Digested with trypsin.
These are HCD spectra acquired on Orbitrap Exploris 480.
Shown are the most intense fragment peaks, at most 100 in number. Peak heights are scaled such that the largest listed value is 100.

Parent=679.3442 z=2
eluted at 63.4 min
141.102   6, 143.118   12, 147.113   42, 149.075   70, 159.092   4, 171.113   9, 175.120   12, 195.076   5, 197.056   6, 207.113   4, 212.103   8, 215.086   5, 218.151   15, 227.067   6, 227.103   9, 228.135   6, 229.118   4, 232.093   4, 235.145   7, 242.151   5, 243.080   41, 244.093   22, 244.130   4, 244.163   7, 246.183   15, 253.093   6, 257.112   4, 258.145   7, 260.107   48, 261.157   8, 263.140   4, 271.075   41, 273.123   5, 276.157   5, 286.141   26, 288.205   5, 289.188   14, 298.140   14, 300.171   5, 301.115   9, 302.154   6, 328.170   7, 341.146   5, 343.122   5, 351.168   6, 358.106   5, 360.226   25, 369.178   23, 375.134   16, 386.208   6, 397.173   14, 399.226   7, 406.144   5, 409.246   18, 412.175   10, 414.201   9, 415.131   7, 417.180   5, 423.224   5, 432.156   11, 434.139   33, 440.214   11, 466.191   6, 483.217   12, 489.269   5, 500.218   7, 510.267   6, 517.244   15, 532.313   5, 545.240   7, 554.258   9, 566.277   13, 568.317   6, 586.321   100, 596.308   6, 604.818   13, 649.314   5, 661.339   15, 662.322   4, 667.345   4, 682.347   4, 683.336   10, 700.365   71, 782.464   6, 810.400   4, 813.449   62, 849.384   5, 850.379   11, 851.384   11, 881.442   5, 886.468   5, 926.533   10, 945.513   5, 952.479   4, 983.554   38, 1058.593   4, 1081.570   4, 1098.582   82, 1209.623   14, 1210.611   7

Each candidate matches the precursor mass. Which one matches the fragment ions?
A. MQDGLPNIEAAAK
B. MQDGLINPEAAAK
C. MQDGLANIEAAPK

Answer B: MQDGLINPEAAAK. Matched b and y ion counts: 13 for A, 15 for B and 10 for C.

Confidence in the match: 99%
Peak labels: 143.118 = int. GL-CO, 147.113 = y1, 171.113 = int. GL, 212.103 = int. NP, 218.151 = y2, 227.103 = int. PE, 228.135 = int. IN, 243.080 = b2-NH3, 244.093 = int. QD, 260.107 = b2, 286.141 = int. DGL, 289.188 = y3, 298.140 = int. PEA, 301.115 = int. QDG, 341.146 = int. NPE, 358.106 = b3-NH3, 360.226 = y4, 369.178 = int. PEAA, 375.134 = b3, 399.226 = int. DGLI, 414.201 = int. QDGL, 415.131 = b4-NH3, 432.156 = b4, 440.214 = int. PEAAA, 489.269 = y5, 517.244 = a5, 545.240 = b5, 586.321 = y6, 604.818 = y12-H2O++, 683.336 = y7-NH3, 700.365 = y7, 813.449 = y8, 926.533 = y9, 983.554 = y10, 1098.582 = y11, 1209.623 = y12-NH3